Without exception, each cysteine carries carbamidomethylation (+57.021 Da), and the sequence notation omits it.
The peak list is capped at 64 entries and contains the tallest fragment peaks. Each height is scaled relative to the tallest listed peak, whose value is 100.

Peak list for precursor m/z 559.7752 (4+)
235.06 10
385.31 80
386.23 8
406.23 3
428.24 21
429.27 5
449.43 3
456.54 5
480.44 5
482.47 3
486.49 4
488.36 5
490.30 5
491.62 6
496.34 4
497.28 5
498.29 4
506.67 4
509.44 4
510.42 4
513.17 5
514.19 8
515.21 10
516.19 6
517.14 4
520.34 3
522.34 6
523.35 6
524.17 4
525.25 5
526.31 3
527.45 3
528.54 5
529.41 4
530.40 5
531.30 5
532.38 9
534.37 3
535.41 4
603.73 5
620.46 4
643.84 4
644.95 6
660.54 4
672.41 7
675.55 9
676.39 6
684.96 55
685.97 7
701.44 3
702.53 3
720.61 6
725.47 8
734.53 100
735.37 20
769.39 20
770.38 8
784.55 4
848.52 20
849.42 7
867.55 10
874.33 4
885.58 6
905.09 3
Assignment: AISEHKEDDVDEVPMLPPSK
Assignment confidence: high
PTMs: none; Formula: C96H154N24O35S; Calculated monoisotopic mass: 2235.0729 Da; Error: -0.5 ppm; Bonds covered: 4 of 19; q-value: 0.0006; Stretches of unproven order: A1-V13, P17-K20
Assignments: b13^2 734.53, y7^2 385.31, b12^2 or y18^3 684.96, y4 428.24, y7 769.39, b15^2 848.52, b13-18^2 725.47, y7 M+1 770.38, y6 672.41, y4 M+1 429.27

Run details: Source organism: Trypanosoma cruzi Dm28c. The proteins had been digested by trypsin. Run on LTQ Orbitrap XL ETD. Low-resolution MS/MS; allow 0.5 m/z on fragment masses.